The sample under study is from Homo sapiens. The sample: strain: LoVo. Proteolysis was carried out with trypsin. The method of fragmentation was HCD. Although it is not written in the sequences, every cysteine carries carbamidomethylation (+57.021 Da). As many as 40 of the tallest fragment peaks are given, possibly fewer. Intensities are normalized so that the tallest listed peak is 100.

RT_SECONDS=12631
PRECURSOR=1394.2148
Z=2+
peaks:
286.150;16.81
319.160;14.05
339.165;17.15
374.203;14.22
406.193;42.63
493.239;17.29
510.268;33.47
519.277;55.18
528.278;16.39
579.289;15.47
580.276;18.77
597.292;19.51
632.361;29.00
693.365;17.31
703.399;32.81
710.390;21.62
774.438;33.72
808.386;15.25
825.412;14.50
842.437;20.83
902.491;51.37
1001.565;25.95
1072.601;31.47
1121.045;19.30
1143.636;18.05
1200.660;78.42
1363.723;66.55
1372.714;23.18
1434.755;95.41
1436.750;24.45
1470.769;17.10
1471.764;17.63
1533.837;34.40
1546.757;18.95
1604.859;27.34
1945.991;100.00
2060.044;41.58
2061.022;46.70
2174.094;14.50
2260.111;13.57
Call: ELNK[Carbamyl]SINPDEAVAYGAAVQAAILSGDK
ID confidence: 0.80
Next best: [Carbamyl]-ELNKSINPDEAVAYGAAVQAAILSGDK [0.15]
The fragments leave the site open.
Source protein: Heat shock cognate 71 kDa protein (HSPA8, P11142); Residues: 358-384
Peaks accounted for for the leading candidate: int NK[Carbamyl] 286.150 | y3 319.160 | b3-H2O 339.165 | y4 406.193 | b4-H2O 510.268 | y5 519.277 | b4 528.278 | b5-H2O 597.292 | y6 632.361 | y7 703.399 | b6-H2O 710.390 | y8 774.438 | b7-NH3 825.412 | b7 842.437 | y9 902.491 | y10 1001.565 | y11 1072.601 | y12 1143.636 | y13 1200.660 | y14 1363.723 | y15 1434.755 | y16 1533.837 | y17 1604.859 | y20 1945.991 | y21 2060.044